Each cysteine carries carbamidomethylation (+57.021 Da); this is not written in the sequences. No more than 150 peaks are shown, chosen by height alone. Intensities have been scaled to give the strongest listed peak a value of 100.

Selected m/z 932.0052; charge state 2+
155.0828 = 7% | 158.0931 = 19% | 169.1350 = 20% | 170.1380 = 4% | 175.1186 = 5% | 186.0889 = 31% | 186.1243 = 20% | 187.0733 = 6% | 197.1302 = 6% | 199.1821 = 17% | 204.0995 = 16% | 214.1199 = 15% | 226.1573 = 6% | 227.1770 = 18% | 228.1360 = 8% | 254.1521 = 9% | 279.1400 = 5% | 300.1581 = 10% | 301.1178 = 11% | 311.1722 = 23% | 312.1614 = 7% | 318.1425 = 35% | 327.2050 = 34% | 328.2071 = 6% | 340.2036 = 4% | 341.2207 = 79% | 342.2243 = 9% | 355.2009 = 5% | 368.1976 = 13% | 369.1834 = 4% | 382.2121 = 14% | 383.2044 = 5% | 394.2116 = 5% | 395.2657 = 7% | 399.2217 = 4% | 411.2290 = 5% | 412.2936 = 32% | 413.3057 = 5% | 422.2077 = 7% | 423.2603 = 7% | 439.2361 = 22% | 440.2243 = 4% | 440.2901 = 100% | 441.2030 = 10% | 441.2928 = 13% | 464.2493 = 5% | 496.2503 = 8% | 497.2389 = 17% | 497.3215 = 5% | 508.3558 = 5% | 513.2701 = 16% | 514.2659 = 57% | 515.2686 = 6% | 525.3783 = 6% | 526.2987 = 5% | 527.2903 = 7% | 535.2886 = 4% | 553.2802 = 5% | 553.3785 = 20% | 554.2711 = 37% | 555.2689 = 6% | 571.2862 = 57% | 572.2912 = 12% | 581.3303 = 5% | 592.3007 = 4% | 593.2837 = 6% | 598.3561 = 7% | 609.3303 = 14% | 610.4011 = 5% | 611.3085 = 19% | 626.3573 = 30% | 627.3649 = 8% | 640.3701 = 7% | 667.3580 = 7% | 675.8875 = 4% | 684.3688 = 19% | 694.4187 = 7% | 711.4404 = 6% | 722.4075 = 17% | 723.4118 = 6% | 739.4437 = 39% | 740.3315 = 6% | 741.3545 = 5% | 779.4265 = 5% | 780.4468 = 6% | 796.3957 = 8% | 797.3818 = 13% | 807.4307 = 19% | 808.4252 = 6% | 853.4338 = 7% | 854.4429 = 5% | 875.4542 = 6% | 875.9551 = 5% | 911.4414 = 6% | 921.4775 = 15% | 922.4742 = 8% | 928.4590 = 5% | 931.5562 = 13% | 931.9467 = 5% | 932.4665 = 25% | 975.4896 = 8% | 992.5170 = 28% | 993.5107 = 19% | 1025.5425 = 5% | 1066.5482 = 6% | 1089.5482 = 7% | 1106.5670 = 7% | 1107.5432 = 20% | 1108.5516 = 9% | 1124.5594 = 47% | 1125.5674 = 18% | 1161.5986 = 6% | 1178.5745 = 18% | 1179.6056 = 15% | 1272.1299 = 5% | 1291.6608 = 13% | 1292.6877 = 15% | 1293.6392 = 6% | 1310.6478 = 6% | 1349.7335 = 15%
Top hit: IINVIGEPVDELGPVNAN
Match confidence: secure, 99%
Modifications: none | Monoisotopic mass: 1861.9785 Da | Mass error: +9.3 ppm | Share of listed intensity explained: 66% | Backbone bonds with an ion: 12 of 17 | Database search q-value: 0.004 | Termini: one end was not made by the enzyme | Residues whose order the peaks leave open: P8-V9, D10-E11, P14-V15, A17-N18
Labelled peaks: 155.08 internal GP, 169.14 internal PV-CO, 170.14 internal PV-CO M+1, 186.09 y2-H2O, 186.12 internal NV-CO, 187.07 y2-NH3, 197.13 internal PV, 199.18 a2, 204.10 y2, 214.12 internal NV, 227.18 b2, 228.14 internal IN, 254.15 internal GPV, 300.16 internal IGE, 301.12 y3-NH3, 311.17 internal PVN, 318.14 y3, 327.21 internal INV, 328.21 internal INV M+1, 341.22 b3, 342.22 b3 M+1, 368.20 internal GPVN, 382.21 internal PVNA, 412.29 a4, 423.26 b4-NH3, 440.29 b4, 441.20 internal EPVD, 441.29 b4 M+1, 497.24 y5-NH3, 514.27 y5, 515.27 y5 M+1, 525.38 a5, 553.38 b5, 554.27 y6-NH3, 571.29 y6, 572.29 y6 M+1, 610.40 b6, 611.31 internal PVDELG, 667.36 y7-NH3, 684.37 y7, 711.44 a7, 722.41 b7-NH3, 723.41 b7-NH3 M+1, 739.44 b7, 796.40 y8-NH3, 928.46 y9, 1106.57 y11-H2O, 1107.54 y11-NH3, 1108.55 y11-NH3 M+1, 1124.56 y11, 1125.57 y11 M+1, 1161.60 b11-H2O, 1179.61 b11, 1292.69 b12, 1310.65 y13, 1349.73 b13

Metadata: Species in the dataset: Methylocystis rosea SV97 and Methylocapsa palsarum. Lyophilized filter-grown cells sonicated in urea/SDC/TEAB, reduced with DTT, alkylated with IAA, digested with Lys-C and trypsin, SDC precipitated, C18 cleanup; label-free LC-MS/MS on Orbitrap Exploris 480. Digested with trypsin. Instrument = Orbitrap Exploris 480; fragmentation = HCD.